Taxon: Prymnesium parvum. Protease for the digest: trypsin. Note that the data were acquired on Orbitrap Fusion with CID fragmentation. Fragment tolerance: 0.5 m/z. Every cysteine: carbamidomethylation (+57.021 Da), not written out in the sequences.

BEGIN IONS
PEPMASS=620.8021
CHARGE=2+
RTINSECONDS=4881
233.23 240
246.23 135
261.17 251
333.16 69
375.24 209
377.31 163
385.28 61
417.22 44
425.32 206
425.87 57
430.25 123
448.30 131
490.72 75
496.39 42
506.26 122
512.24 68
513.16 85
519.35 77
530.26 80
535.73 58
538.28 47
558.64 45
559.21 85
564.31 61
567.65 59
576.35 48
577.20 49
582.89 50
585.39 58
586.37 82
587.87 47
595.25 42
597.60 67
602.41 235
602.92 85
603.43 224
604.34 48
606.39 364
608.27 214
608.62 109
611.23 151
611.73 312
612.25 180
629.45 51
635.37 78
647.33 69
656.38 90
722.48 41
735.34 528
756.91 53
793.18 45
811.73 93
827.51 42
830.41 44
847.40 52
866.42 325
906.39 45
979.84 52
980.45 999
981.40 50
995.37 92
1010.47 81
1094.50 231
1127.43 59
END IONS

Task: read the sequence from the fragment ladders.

The 2+ precursor ion, m/z 620.8021, has neutral mass 1239.590 Da.

Beginning at water plus a proton (19.018), read the y ions from the C-terminus:
y2 246.23: +227.21 = a gap that fits A + R, or K/Q + V, or L/I + N (order open)
y3 377.31: +131.08 = M
y4 448.30: +70.99 = A
y5 519.35: +71.05 = A
y6 606.39: +87.04 = S
y7 735.34: +128.95 = E
y8 866.42: +131.08 = M
y9 980.45: +114.03 = N
Delta (MH+ - last y): 260.15 = a gap that fits E + M, or F + L/I, or L/I + M(+15.99), or P + Y (order open)

b ions read from the N-terminal end; the starting point is a proton (1.007):
b2 261.17: +260.16 = a gap that fits E + M, or F + L/I, or L/I + M(+15.99), or P + Y (order open)
b3 375.24: +114.07 = N
b4 506.26: +131.02 = M
b5 635.37: +129.11 = E
b6 722.48: +87.11 = S
b ion 995.37: +272.89 = a gap that fits C(+57.02) + L/I, or S + W (order open)
b ion 1094.50: +99.13 = V
Final b -> MH+ less water: 128.09 = K/Q

The steps fix <gap 260.16>NMESAAMV(K/Q), where a mass stands for residues that they leave open.

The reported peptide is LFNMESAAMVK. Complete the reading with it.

260.16 Da is LF, whose residues add up to 260.152.
The whole peptide comes to 1239.599 Da, against 1239.590 measured.

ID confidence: 0.99
Fragment annotation:
  233.23 a2
  246.23 y2
  261.17 b2
  375.24 b3
  377.31 y3
  430.25 y4-18
  448.30 y4
  490.72 y9(2+)
  506.26 b4
  519.35 y5
  564.31 y10(2+)
  606.39 y6
  611.73 p-18(2+)
  635.37 b5
  722.48 b6
  735.34 y7
  847.40 b8-17
  866.42 y8
  980.45 y9
  981.40 y9 M+1
  995.37 b9
  1094.50 b10